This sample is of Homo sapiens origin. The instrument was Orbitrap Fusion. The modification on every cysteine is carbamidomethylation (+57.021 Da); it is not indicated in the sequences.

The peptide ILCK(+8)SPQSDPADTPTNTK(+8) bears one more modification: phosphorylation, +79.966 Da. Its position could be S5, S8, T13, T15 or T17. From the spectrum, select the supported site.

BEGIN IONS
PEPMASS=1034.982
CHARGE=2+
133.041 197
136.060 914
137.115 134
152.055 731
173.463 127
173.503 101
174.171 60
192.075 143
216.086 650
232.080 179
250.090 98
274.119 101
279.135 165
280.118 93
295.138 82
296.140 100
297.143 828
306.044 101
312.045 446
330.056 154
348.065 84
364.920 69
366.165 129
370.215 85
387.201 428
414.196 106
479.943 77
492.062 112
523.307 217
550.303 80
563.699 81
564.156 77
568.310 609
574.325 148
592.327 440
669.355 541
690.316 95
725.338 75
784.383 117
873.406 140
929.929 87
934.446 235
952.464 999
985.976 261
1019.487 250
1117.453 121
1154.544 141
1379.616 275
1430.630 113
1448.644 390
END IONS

The modification lies on S5, hence ILCK(+8)S(ph)PQSDPADTPTNTK(+8). Putting the modification on S5 matches b5 at 690.316, y11 at 1154.544 and y13 at 1379.616; putting it on S8 does not. With the modification on S5 there is a fit to y6 at 669.355, y9 at 952.464 and y13 at 1379.616; with it on T13 there is not. The ions y5 at 568.310, y6 at 669.355 and y9 at 952.464 fit S5 and not T15.

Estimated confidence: near certain
Annotation: y3 (370.215), y5 (568.310), y6 (669.355), y7 (784.383), y9 (952.464), y11 (1154.544), y13 (1379.616), b3 (387.201), b4 (523.307), b5 (690.316), b9 (1117.453), y1-H2O (137.115), y5-H2O (550.303), y9-H2O (934.446), y14-H3PO4 (1448.644), b5-H3PO4 (592.327), b9-H3PO4 (1019.487), precursor-H3PO4²⁺ (985.976), internal LC (274.119), internal CK(+8) (297.143), internal TPTN (414.196), immonium C(cam) (133.041)